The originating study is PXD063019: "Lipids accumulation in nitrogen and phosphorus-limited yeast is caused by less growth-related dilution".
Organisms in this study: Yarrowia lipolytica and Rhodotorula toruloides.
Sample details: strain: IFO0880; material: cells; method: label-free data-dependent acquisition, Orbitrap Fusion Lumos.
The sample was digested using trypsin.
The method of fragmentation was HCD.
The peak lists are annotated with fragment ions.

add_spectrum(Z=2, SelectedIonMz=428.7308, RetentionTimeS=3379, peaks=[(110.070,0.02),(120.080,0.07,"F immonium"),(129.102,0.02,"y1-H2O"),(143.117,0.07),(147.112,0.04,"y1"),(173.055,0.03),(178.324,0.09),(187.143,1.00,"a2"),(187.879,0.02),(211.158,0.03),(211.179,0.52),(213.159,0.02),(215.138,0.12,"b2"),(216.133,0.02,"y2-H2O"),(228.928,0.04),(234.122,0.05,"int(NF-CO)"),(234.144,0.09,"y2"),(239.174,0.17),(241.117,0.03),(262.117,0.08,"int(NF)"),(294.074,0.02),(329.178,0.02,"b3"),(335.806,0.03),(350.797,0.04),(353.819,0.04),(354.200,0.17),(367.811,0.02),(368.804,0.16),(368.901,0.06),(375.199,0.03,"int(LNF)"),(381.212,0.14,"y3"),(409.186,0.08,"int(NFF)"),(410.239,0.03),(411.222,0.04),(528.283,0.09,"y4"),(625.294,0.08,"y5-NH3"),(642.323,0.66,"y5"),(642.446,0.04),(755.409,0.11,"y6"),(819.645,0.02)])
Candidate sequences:
* TLNFFSK | 99%
Chemical formula: C41H61N9O11
Mass error: -2.3 ppm
Matched intensity: 62%
Bond coverage: 6 of 6